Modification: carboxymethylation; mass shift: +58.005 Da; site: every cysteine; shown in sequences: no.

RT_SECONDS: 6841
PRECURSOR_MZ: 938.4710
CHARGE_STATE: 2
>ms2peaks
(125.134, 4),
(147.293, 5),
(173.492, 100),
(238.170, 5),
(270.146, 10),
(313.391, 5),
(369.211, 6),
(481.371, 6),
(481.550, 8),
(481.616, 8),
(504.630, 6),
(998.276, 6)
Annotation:
270.146	b3
369.211	b4
Peptide call: TPAVSISCLELSNNLEK - 0.60 or something unlisted - 0.40
Neutral mass: 1874.927 Da

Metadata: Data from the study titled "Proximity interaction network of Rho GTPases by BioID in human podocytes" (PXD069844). The sample analysed here came from Homo sapiens. BioID proximity labelling in immortalized human podocytes with BirA-tagged RhoA, Rac1 and Cdc42 baits. Baits cover wild-type, nucleotide-free and constitutively active forms to map interactors of each nucleotide state. The sample: material: immortalized podocytes, streptavidin pulldown. Enzyme used for proteolysis: trypsin. The peptides were measured on Orbitrap Fusion.